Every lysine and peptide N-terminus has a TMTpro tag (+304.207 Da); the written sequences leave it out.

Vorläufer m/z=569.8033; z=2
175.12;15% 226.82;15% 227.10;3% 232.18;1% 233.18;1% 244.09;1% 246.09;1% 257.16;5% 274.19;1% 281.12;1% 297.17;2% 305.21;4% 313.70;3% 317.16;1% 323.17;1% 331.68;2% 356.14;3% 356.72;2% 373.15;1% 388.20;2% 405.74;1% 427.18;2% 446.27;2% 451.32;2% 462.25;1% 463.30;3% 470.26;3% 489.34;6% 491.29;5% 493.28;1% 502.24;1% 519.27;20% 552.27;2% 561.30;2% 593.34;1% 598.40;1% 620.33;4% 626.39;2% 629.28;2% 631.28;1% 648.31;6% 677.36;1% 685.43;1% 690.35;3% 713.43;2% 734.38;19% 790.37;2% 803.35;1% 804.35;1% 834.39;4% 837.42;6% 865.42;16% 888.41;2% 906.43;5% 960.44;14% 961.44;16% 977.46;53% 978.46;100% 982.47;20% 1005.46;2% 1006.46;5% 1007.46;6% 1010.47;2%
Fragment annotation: 175.12 = y1 +R, 274.19 = y2 +V, 462.25 = y4 +GM, 519.27 = y5 +G, 648.31 = y6 +E, 491.29 = b1 +W, 620.33 = b2 +E, 677.36 = b3 +G, 734.38 = b4 +G, 865.42 = b5 +M, 257.16 = y2-NH3, 388.20 = y3-NH3, 502.24 = y5-NH3, 631.28 = y6-NH3, 463.30 = a1, 837.42 = a5, 244.09 = int EGG, 246.09 = int GGM, 305.21 = cleaved tag
Candidate sequences:
#1 WEGGMVR (almost certain, 99%)
Monoisotopic mass: 1137.5926 Da
Intensity explained: 27%
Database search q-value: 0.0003
Neutral mass: 1137.592 Da

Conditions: Cleaved with trypsin. The data come from Orbitrap Fusion Lumos.